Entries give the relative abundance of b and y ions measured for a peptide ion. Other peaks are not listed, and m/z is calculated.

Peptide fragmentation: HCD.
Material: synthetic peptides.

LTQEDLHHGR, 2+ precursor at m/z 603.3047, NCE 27
215.139:222 <b2>
232.140:333 <y2>
369.199:555 <y3>
496.239:777 <y8(2+)>
506.258:444 <y4>
546.763:999 <y9(2+)>
587.267:222 <b5>
619.342:333 <y5>
734.369:333 <y6>
837.410:222 <b7>
863.412:444 <y7>
974.469:222 <b8>
991.470:333 <y8>

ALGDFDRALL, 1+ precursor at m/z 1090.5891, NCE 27
357.177:20 <b4>
472.324:609 <y4>
504.245:20 <b5>
587.351:30 <y5>
619.272:30 <b6>
734.420:999 <y6>
775.373:240 <b7>
846.410:80 <b8>
849.446:30 <y7>
906.468:40 <y8>
959.495:240 <b9>

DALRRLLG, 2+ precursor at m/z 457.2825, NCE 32
187.071:60 <b2>
189.123:60 <y2>
306.682:100 <b5(2+)>
363.224:50 <b6(2+)>
364.250:30 <y6(2+)>
399.769:999 <y7(2+)>
419.767:80 <b7(2+)>
456.257:10 <b4>

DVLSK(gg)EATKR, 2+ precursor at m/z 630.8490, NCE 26
175.119:160 <y1>
215.103:280 <b2>
303.214:50 <y2>
328.187:110 <b3>
329.182:10 <b5(2+)>
404.262:100 <y3>
415.219:50 <b4>
423.743:60 <y6(2+)>
467.259:450 <y7(2+)>
475.299:110 <y4>
523.801:999 <y8(2+)>
573.336:290 <y9(2+)>
604.341:240 <y5>
657.357:30 <b5>
786.399:40 <b6>
846.479:140 <y6>
857.436:40 <b7>
933.511:420 <y7>
958.484:20 <b8>
1046.595:190 <y8>
1086.579:60 <b9>

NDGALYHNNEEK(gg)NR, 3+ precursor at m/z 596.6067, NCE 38
175.119:130 <y1>
230.077:420 <b2>
287.099:160 <b3>
289.162:160 <y2>
358.136:50 <b4>
531.300:270 <y3>
577.768:719 <y8(2+)>
659.300:230 <y9(2+)>
660.342:350 <y4>
715.842:100 <y10(2+)>
751.361:60 <y11(2+)>
779.871:210 <y12(2+)>
789.385:270 <y5>
837.385:60 <y13(2+)>
903.428:500 <y6>
1017.471:999 <y7>
1154.530:509 <y8>
1317.593:150 <y9>

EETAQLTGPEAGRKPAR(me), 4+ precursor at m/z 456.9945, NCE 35
189.135:160 <y1>
259.092:50 <b2>
332.530:140 <y9(3+)>
349.725:50 <y6(2+)>
351.537:30 <y10(3+)>
357.224:70 <y3>
360.140:40 <b3>
385.243:320 <y7(2+)>
431.177:40 <b4>
449.764:260 <y8(2+)>
485.319:70 <y4>
498.291:500 <y9(2+)>
526.802:999 <y10(2+)>
559.236:50 <b5>
577.325:769 <y11(2+)>
633.867:220 <y12(2+)>
697.897:40 <y13(2+)>

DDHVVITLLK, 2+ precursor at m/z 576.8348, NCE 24
147.113:210 <y1>
231.061:10 <b2>
260.197:140 <y2>
368.120:460 <b3>
373.281:50 <y3>
447.240:30 <b8(2+)>
461.808:999 <y8(2+)>
467.188:390 <b4>
474.329:110 <y4>
503.782:10 <b9(2+)>
519.321:340 <y9(2+)>
566.257:180 <b5>
587.413:180 <y5>
679.341:110 <b6>
686.481:609 <y6>
780.389:80 <b7>
785.549:390 <y7>
893.473:120 <b8>
922.608:30 <y8>
1006.557:130 <b9>

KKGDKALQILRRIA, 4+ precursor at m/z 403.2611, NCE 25
129.102:230 <b2(2+)>
279.174:77 <b5(2+)>
314.692:77 <b6(2+)>
394.600:230 <y10(3+)>
429.246:154 <b4>
435.288:384 <y7(2+)>
451.949:307 <y12(3+)>
491.830:615 <y8(2+)>
494.647:999 <y13(3+)>
527.348:615 <y9(2+)>